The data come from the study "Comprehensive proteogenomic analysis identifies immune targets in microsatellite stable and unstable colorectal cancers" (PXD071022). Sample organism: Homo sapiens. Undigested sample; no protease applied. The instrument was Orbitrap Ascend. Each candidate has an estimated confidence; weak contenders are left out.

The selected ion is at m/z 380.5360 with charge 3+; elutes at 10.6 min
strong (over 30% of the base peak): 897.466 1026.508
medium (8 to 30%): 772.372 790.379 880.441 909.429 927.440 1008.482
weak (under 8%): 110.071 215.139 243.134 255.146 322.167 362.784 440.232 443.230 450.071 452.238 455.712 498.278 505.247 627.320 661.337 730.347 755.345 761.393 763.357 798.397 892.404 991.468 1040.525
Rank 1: IENRESRHV (0.99)
Mods: none; Elemental formula: C46H78N18O16; Calculated mass: 1138.5843 Da; Bonds covered: 5 of 8; Protein match: E3 ubiquitin-protein ligase makorin-2 (MKRN2, Q9H000); Residues: 382-390; Taxon: Homo sapiens; Order not fixed by the main ion series: N3-R4, S6-R7, H8-V9
Fragment matches:
  110.07 imm H
  215.14 a2
  243.13 b2
  255.15 y2
  440.23 y7-H2O^2
  443.23 b7^2
  498.28 y4
  505.25 y8-NH3^2
  627.32 y5
  880.44 y7-NH3
  897.47 y7
  1026.51 y8